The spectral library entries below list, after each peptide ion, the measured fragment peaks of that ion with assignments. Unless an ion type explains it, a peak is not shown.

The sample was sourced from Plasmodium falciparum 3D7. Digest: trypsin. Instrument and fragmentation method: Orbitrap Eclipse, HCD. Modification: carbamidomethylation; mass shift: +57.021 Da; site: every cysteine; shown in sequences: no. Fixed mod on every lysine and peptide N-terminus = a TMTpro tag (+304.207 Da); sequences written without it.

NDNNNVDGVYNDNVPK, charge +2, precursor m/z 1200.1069
> 136.075 6 = imm(Y)
> 214.119 2 = NV internal
> 229.093 2 = NN internal
> 230.077 5 = DN internal
> 278.113 4 = YN internal
> 305.214 15 = tag ion
> 344.120 2 = DNN internal
> 391.263 3 = a1
> 393.139 3 = YND internal
> 419.257 11 = b1
> 451.320 16 = y1
> 534.285 16 = b2
> 548.373 100 = y2
> 647.442 4 = y3
> 648.327 7 = b3
> 734.374 3 = a4
> 761.483 4 = y4
> 762.371 10 = b4
> 848.420 3 = a5
> 859.387 4 = b5-NH3
> 876.412 15 = b5
> 947.485 4 = a6
> 958.457 2 = b6-NH3
> 975.480 9 = b6
> 990.559 3 = y6
> 1072.499 2 = b7-H2O
> 1073.485 5 = b7-NH3
> 1090.507 12 = b7
> 1091.510 14 = b7 13C
> 1130.502 2 = b8-NH3
> 1147.530 10 = b8
> 1218.603 2 = a9
> 1229.569 3 = b9-NH3
> 1246.597 6 = b9
> 1409.658 2 = b10
Probability correct: 99%